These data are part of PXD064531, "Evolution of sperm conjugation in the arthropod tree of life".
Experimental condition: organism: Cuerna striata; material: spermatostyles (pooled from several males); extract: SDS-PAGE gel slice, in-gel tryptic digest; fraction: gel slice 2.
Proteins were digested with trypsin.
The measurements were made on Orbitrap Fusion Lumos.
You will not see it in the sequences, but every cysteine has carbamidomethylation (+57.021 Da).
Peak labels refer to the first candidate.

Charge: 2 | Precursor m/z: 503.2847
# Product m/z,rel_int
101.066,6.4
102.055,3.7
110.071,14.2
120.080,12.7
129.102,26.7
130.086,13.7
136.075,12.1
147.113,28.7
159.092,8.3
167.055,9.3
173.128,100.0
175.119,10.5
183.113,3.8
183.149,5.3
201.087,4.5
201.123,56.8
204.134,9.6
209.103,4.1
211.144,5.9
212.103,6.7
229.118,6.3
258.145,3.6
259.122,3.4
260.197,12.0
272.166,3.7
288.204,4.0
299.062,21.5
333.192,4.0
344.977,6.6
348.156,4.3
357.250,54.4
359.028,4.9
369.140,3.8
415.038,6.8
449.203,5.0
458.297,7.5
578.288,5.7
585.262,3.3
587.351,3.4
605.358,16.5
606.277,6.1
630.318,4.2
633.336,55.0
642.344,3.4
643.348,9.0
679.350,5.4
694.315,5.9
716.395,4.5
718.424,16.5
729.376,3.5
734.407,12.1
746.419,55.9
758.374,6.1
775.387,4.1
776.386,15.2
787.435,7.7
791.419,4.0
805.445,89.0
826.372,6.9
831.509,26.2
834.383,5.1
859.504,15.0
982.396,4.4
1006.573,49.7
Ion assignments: y1 +K at 147.113, y2 +L at 260.197, y3 +P at 357.250, y4 +T at 458.297, y6 +EF at 734.407, y7 +A at 805.445, b2 +TV at 201.123, y1-H2O at 129.102, y1-NH3 at 130.086, y5-H2O at 587.351, y6-H2O at 716.395, y7-H2O at 787.435, b2-H2O at 183.113, a2 at 173.128, internal-PL-CO at 183.149, internal-AE at 201.087, internal-PL at 211.144, internal-AEF at 348.156, internal-AEFT at 449.203, imm E at 102.055, imm F at 120.080
Top candidate: TVAEFTPLK
Estimated probability: 0.99
Formula: C47H76N10O14; Share of listed intensity explained: 49%; Bond coverage: 6 of 8; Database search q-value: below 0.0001; Protein match: VWFA domain-containing protein (g.33904, A0A1B6GTQ8); Protein positions: 617-625